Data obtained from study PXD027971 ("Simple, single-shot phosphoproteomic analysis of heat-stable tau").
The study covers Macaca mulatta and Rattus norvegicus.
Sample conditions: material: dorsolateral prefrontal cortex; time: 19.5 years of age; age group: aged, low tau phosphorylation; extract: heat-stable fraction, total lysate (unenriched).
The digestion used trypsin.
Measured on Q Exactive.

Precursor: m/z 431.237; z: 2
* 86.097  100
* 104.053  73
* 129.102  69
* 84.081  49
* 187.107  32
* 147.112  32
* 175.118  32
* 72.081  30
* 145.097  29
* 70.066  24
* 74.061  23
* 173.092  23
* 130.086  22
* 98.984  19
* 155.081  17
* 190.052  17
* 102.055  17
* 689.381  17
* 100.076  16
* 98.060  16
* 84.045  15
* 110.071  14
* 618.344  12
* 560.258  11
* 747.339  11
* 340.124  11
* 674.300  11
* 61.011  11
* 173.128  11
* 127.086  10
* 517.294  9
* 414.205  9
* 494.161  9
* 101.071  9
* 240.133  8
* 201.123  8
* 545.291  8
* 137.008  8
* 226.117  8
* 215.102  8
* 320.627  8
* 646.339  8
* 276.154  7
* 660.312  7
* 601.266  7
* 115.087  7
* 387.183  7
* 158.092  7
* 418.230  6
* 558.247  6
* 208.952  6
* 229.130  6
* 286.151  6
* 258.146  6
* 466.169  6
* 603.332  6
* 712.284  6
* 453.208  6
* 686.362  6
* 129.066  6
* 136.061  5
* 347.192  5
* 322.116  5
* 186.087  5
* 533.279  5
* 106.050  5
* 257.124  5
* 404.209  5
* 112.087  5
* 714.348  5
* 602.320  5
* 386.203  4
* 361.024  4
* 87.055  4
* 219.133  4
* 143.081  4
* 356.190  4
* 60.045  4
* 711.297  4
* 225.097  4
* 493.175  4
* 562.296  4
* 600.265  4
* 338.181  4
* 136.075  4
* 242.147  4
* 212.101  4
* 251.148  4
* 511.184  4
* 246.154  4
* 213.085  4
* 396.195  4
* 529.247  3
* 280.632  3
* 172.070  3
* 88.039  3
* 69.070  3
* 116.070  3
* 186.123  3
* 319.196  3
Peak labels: 74.061: Imm-T, 84.045: Imm-E-18, 84.081: Imm-K-17, 86.097: Imm-L/I, 101.071: Imm-Q, 102.055: Imm-E, 129.102: y1-18, 130.086: y1-17, 145.097: a2, 147.112: y1, 155.081: b2-18, 173.092: b2, 226.117: b3-18, 258.146: y2-18, 276.154: y2, 386.203: y3-18, 387.183: y3-17, 404.209: y3, 517.294: y4, 618.344: y5, 689.381: y6
Peptide call: ATATLQEK, 0.99
Modified residues: none
Molecular formula: C36H64N10O14
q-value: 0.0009
Residues whose order the peaks leave open: A1-T2